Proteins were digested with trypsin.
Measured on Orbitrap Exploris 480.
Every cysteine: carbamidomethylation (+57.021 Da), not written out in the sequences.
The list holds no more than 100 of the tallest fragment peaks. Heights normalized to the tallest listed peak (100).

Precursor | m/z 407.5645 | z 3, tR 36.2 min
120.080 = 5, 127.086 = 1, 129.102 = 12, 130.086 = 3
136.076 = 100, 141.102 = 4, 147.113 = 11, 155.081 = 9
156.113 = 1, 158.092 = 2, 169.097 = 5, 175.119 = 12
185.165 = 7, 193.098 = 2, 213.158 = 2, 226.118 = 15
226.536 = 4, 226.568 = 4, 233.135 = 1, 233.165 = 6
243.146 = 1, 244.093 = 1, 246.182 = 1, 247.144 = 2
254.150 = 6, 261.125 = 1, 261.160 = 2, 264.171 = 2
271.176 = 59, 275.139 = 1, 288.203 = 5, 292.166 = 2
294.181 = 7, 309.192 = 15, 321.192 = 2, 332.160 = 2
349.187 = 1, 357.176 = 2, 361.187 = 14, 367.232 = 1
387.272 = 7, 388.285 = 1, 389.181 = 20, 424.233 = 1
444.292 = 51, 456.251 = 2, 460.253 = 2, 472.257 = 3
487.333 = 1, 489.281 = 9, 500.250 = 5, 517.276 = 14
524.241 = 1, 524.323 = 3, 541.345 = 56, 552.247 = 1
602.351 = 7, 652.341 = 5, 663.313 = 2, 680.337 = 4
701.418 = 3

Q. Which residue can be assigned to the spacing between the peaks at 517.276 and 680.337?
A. It works out to 163.061, which fits tyrosine (Y) (residue mass 163.063).

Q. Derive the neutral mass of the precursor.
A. 1219.672 Da, which is the difference m/z − 1.00728 multiplied by 3.

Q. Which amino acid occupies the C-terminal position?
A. Arginine [R].

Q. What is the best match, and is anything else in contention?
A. KYPAGYPGVIR, secure

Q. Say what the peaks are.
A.
- Y immonium, 136.076
- y5²⁺, 271.176
- y5, 541.345
- y4, 444.292
- int YPAG, 389.181
- int PAG, 226.118
- b5, 517.276
- y1, 175.119
- a5, 489.281
- int PG, 155.081
- y3, 387.272
- int VI-CO, 185.165
- int PGV, 254.150
- b5-NH3, 500.250
- int PA, 169.097
- a6, 652.341
- y2, 288.203
- int PA-CO, 141.102
- b6, 680.337
- y5-NH3, 524.323
- a2, 264.171
- b6-NH3, 663.313
- b2, 292.166
- b6-NH3²⁺, 332.160
- b4, 460.253
- int VI, 213.158
- y1-NH3, 158.092
- int YP, 261.125
- int PG-CO, 127.086
- int PGVI, 367.232
- b2-NH3, 275.139